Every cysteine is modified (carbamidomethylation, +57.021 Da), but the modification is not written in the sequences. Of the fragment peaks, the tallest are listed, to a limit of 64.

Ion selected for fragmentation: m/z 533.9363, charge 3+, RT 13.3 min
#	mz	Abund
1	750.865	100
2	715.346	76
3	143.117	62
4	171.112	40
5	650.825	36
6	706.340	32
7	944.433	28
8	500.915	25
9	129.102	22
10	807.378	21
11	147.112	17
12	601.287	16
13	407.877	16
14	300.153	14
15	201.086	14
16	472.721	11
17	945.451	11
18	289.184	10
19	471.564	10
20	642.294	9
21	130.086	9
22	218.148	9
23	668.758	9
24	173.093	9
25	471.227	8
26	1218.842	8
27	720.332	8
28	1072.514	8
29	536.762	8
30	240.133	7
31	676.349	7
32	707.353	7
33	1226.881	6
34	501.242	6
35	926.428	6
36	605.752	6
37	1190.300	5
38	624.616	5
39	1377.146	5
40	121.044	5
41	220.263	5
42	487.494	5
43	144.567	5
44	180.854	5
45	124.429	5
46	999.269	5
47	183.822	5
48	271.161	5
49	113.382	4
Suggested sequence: VAEVEKHSSQTDAAK, probability 99%
Formula: C66H110N20O26 | Monoisotopic mass: 1598.7900 Da | Cleavages seen: 11 of 14 | Order not fixed by the main ion series: S9-D12
Matched peaks:
- y1, 147.112
- y2, 218.148
- y3, 289.184
- y7, 720.332
- y8, 807.378
- y9, 944.433
- y9²⁺, 472.721
- y10, 1072.514
- y10²⁺, 536.762
- y11²⁺, 601.287
- y12²⁺, 650.825
- y13²⁺, 715.346
- y14²⁺, 750.865
- b2, 171.112
- b3, 300.153
- y1-H2O, 129.102
- y1-NH3, 130.086
- y9-H2O, 926.428
- y13-H2O²⁺, 706.340
- a2, 143.117
- internal AE, 201.086

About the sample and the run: The sample is from Homo sapiens. Which fragmentation method? HCD.